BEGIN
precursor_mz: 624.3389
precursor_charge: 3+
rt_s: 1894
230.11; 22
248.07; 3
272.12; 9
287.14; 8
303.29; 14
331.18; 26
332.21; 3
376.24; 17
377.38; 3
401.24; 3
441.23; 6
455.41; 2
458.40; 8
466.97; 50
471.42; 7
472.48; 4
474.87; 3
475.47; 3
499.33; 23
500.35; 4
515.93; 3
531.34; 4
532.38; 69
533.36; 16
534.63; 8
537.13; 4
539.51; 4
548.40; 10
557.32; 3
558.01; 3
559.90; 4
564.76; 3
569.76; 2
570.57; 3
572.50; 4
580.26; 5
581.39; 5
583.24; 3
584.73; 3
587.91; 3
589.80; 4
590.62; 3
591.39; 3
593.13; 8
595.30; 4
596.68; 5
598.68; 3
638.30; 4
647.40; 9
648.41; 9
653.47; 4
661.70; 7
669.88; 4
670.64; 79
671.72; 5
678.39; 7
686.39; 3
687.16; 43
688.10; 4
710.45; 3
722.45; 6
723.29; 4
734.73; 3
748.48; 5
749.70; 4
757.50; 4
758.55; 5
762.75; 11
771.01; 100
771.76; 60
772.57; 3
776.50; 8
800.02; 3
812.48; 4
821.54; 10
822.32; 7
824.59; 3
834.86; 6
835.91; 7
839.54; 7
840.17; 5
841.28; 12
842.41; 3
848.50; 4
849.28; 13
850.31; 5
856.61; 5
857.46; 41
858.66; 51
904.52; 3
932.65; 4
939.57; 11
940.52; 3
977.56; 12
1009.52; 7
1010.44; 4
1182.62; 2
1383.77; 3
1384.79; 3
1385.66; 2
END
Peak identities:
y1 376.24
y3 532.38
y4 647.40
y5 776.50
y6 932.65
y6(2+) 466.97
y11(2+) 638.30
y12(2+) 687.16
y13(2+) 722.45
y14(2+) 771.01
b1 331.18
b3 499.33
b5 653.47
b6 710.45
b8 824.59
b9 939.57
b10(2+) 548.40
b12(2+) 670.64
b14(2+) 748.48
a1 303.29
y1 M+1 377.38
b3 M+1 500.35
y3 M+1 533.36
b9 M+1 940.52
Leading candidate: [TMT6plex]-TPAPGGGGDREDGVK[TMT6plex] (almost certain, 99%)
Molecular formula: C73[13C]8H133N21[15N]2O27; Theoretical neutral mass: 1869.9950 Da; Error: -0.1 ppm; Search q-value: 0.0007; Protein's organism: Pelagomonas calceolata; Residues the ladder does not order: G13-V14

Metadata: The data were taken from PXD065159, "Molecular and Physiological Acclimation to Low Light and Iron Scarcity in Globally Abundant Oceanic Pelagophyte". Origin (species): Pelagomonas calceolata. Sample details: strain: CCMP1756; material: cells; medium: Aquil synthetic seawater; mixed conditions: iron replete, deplete and resupply at high and low light, day and night, plus pooled reference; fraction: 3. The sample was digested using trypsin. Fragmentation by CID; spectra measured on LTQ Orbitrap Velos. Fragment m/z values are accurate only to about 0.5.